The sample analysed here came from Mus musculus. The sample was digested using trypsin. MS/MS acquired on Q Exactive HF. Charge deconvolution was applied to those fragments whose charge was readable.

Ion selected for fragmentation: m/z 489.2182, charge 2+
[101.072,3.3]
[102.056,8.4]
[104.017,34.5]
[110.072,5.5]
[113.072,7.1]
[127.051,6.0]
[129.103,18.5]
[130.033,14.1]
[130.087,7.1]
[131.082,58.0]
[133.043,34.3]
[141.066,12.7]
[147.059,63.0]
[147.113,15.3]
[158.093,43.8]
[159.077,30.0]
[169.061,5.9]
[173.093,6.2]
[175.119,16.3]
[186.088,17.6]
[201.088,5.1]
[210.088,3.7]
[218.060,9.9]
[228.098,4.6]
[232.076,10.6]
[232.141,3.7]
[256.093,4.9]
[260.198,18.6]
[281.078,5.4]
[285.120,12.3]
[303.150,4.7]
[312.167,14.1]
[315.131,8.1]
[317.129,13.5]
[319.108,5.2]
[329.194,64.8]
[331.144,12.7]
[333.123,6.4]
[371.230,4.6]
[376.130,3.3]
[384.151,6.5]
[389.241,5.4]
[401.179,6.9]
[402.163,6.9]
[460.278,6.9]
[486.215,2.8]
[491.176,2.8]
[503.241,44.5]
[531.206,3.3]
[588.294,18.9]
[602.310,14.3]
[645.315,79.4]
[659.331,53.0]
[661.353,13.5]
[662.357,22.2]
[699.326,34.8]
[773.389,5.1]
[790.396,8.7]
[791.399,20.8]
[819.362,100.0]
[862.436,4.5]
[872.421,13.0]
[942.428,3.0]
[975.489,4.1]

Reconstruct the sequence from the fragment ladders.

A neutral mass of 976.422 Da follows from the precursor at m/z 489.2182 with charge 2+.

y series | from C-terminus | start H2O + H+ (19.018):
y1 175.119: +156.101 = R
y2 232.141: +57.022 = G
y3 329.194: +97.053 = P
y ion 503.241: +174.047 = perhaps S + S
y ion 602.310: +99.069 = V
y ion 659.331: +57.021 = G
y ion 819.362: +160.031 = C(+57.02)
Subtract the last y ion from the whole peptide (MH+): 158.07 = maybe A + S, or G + T; order not shown

b ladder (N-terminus first), start = proton (1.007):
b2 159.077: +158.070 = maybe A + S, or G + T; order not shown
b3 319.108: +160.031 = C(+57.02)
b4 376.130: +57.022 = G

Partial sequence: [158.070 Da]C(cam)GV[174.047 Da]PGR.

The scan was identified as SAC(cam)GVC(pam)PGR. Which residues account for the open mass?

158.070 Da is SA, whose residues add up to 158.069.
174.047 Da is C(pam), whose residues add up to 174.046.
Peptide mass: 976.422 Da (calculated).

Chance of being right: 90%
Annotation:
ion	m/z
a2	131.08
imm. C(cam)	133.04
b2-18	141.07
y1-17	158.09
b2	159.08
y1	175.12
int(C(cam)G)	218.06
int(AC(cam))	232.08
y2	232.14
y3-17	312.17
int(C(cam)GV)	317.13
b3	319.11
y3	329.19
int(GVC(pam))	331.14
b4	376.13
y4-17	486.22
int(C(cam)GVC(pam))	491.18
y4	503.24
y5	602.31
y6	659.33
y7	819.36